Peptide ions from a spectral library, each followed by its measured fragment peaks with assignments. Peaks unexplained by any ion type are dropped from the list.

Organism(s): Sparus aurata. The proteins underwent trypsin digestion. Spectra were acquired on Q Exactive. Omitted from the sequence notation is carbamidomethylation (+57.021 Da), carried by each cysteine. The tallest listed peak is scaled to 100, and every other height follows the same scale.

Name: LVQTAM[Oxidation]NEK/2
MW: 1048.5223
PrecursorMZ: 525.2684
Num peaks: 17
74.0611 7 immonium T
84.0454 16 immonium E-H2O
84.0817 12 immonium K-NH3
86.0974 80 immonium L/I
101.0718 21 immonium Q
129.1028 7 y1-H2O+
130.0868 8 y1-NH3+
147.1132 17 y1+
185.1655 100 a2+
213.1609 24 b2+
390.1992 7 y3+
410.1887 21 y7-H2O++
537.2361 11 y4+
608.2720 17 y5+
645.3218 7 y6-CH4SO+
709.3185 17 y6+
773.3780 10 y7-CH4SO+
Confidence in the match: very high